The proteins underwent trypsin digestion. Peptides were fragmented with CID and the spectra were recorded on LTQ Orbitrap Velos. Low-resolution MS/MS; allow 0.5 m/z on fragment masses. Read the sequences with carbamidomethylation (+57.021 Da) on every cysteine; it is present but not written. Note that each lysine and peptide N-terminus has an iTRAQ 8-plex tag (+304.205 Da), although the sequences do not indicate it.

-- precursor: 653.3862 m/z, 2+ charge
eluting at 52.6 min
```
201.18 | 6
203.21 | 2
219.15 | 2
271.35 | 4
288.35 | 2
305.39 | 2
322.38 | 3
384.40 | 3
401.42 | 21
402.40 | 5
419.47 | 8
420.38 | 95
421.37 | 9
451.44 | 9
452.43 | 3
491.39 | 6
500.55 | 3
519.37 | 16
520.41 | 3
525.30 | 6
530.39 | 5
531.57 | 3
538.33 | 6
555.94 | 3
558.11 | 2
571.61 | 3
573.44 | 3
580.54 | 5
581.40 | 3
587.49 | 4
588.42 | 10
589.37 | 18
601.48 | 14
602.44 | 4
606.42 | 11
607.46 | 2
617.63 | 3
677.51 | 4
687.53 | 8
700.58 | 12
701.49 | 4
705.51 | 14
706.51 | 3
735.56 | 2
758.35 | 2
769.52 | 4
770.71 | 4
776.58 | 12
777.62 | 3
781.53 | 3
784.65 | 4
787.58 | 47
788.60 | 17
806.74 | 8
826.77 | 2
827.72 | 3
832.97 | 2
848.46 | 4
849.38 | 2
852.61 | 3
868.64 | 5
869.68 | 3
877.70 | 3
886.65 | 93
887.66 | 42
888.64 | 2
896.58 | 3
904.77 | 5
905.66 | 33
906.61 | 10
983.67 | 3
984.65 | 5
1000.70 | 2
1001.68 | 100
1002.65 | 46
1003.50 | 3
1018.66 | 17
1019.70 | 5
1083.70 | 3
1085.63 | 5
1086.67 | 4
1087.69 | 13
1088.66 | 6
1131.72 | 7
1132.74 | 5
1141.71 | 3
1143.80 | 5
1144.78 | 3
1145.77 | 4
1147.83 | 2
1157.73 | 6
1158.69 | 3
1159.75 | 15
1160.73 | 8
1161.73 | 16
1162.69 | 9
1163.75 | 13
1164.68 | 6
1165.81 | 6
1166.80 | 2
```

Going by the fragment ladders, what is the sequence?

The 2+ precursor ion, m/z 653.3862, has neutral mass 1304.758 Da.

y series read C-terminus first; origin at water plus a proton (19.018):
y2 288.35: +269.33 = a gap, perhaps L/I + R
y3 401.42: +113.07 = L/I
y4 530.39: +128.97 = E
y5 601.48: +71.09 = A
y6 700.58: +99.10 = V
y7 787.58: +87.00 = S
y8 886.65: +99.07 = V
Last y ion to whole peptide (MH+): 419.12 = D with the terminal +304.21

Stepping through the b ions from the N-terminus, beginning from a proton (1.007):
b1 420.38: +419.37 = D with the terminal +304.21
b2 519.37: +98.99 = V
b3 606.42: +87.05 = S
b4 705.51: +99.09 = V
b5 776.58: +71.07 = A
b6 905.66: +129.08 = E
b7 1018.66: +113.00 = L/I
b8 1131.72: +113.06 = L/I
Delta (MH+ - H2O - last b): 156.03 = R

The matched peptide is DVSVAELLR, calculated mass 1304.761 Da. These steps cannot tell L from I.

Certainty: 99%
Marked peaks:
mz,ion
288.35,y2
384.40,y3-NH3
401.42,y3
402.40,y3 isotope
420.38,b1
421.37,b1 isotope
491.39,a2
519.37,b2
520.41,b2 isotope
530.39,y4
588.42,b3-H2O
601.48,y5
602.44,y5 isotope
606.42,b3
607.46,b3 isotope
677.51,a4
687.53,b4-H2O
700.58,y6
701.49,y6 isotope
705.51,b4
706.51,b4 isotope
769.52,y7-H2O
776.58,b5
777.62,b5 isotope
787.58,y7
788.60,y7 isotope
868.64,y8-H2O
886.65,y8
887.66,y8 isotope
905.66,b6
906.61,b6 isotope
1000.70,b7-H2O
1018.66,b7
1019.70,b7 isotope
1131.72,b8
1132.74,b8 isotope